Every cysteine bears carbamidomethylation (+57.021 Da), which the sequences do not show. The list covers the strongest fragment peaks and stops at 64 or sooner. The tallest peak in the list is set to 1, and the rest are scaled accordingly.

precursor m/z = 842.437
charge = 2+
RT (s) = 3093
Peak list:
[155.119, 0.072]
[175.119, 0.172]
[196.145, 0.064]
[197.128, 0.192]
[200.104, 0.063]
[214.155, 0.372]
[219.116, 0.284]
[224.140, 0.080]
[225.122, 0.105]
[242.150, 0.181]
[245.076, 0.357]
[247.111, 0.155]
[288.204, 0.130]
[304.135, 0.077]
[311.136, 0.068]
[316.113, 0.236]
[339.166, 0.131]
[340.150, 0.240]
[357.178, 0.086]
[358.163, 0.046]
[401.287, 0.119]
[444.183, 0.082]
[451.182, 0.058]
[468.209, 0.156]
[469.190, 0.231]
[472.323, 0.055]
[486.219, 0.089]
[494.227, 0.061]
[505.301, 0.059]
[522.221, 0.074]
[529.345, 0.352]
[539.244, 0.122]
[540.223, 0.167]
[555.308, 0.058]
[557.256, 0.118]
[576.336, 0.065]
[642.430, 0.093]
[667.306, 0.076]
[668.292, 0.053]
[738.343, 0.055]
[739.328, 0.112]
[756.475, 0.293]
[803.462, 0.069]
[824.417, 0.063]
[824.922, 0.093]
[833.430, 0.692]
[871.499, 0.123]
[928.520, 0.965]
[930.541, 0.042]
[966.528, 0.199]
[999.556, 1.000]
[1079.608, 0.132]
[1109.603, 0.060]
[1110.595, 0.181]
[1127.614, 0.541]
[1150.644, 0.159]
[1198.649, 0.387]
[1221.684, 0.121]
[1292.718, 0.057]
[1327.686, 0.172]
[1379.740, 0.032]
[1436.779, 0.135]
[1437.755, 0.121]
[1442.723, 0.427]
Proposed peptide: QLDEAQAGDNIGALLR
Est. probability: 0.99
Lower-ranked matches: -
Monoisotopic mass: 1682.8588 Da
Share of listed intensity explained: 76%
Bonds covered: 14 of 15
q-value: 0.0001
Order not shown by the fragments: Q1-L2
Identified fragments: {"y1": 175.119, "y2": 288.204, "y3": 401.287, "y4": 472.323, "y5": 529.345, "y6": 642.430, "y7": 756.475, "y8": 871.499, "y9": 928.520, "y10": 999.556, "y11": 1127.614, "y12": 1198.649, "y13": 1327.686, "y14": 1442.723, "b2": 242.150, "b3": 357.178, "b4": 486.219, "b5": 557.256, "y11-H2O": 1109.603, "y11-NH3": 1110.595, "y11-H2O++": 555.308, "b2-H2O": 224.140, "b2-NH3": 225.122, "b3-H2O": 339.166, "b3-NH3": 340.150, "b4-H2O": 468.209, "b4-NH3": 469.190, "b5-H2O": 539.244, "b6-H2O": 667.306, "b6-NH3": 668.292, "b7-H2O": 738.343, "b7-NH3": 739.328, "a2": 214.155, "precursor-H2O++": 833.430, "internal AQ": 200.104, "internal DE": 245.076, "internal DEA": 316.113, "internal LDE": 358.163}

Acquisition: The protease here was trypsin.